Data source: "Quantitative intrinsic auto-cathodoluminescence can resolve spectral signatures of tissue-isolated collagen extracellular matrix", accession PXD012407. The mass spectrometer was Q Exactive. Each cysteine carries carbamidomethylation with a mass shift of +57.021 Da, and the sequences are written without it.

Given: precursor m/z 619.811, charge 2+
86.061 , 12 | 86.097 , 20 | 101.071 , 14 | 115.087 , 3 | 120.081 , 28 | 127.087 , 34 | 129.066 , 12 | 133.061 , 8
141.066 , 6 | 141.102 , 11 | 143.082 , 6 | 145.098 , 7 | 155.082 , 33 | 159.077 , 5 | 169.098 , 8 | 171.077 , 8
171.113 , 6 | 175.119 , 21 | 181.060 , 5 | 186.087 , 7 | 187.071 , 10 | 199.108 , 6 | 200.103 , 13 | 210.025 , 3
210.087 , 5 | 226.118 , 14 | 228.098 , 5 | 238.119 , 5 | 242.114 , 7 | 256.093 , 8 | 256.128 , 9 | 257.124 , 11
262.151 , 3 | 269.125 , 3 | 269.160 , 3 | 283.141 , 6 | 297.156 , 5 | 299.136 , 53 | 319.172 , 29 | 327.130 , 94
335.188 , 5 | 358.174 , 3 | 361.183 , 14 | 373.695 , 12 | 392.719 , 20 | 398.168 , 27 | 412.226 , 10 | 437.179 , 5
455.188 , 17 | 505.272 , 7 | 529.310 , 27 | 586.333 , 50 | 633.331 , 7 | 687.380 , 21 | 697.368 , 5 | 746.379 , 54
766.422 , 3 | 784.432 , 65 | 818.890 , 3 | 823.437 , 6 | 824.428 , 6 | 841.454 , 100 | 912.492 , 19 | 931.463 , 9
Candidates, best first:
#1 [-18.0106]-ESGAAGPTGPIGSR, probability 99%
Modifications: dehydration on the N-terminus; Monoisotopic mass: 1237.6051 Da; Explained intensity: 78%; Cleavages seen: 10 of 13; Neutral mass: 1237.607 Da; Residues whose order the peaks leave open: E1-G3, P10-I11
Fragment annotation: 175.119 is y1 | 262.151 is y2 | 319.172 is y3 | 529.310 is y5 | 586.333 is y6 | 687.380 is y7 | 784.432 is y8 | 392.719 is y8²⁺ | 841.454 is y9 | 912.492 is y10 | 256.093 is b3 | 327.130 is b4 | 398.168 is b5 | 455.188 is b6 | 335.188 is y7-H2O²⁺ | 766.422 is y8-H2O | 823.437 is y9-H2O | 824.428 is y9-NH3 | 412.226 is y9-H2O²⁺ | 181.060 is b2-H2O | 437.179 is b6-H2O | 171.077 is a2 | 228.098 is a3 | 299.136 is a4 | 101.071 is internal GA-CO | 115.087 is internal AA-CO | 127.087 is internal GP-CO | 129.066 is internal GA | 141.066 is internal TG-H2O | 143.082 is internal AA | 155.082 is internal GP | 159.077 is internal TG | 171.113 is internal IG | 199.108 is internal PT | 200.103 is internal GAA | 226.118 is internal AGP | 238.119 is internal GPT-H2O | 256.128 is internal GPT | 257.124 is internal GAAG | 297.156 is internal AAGP | 86.097 is immonium L/I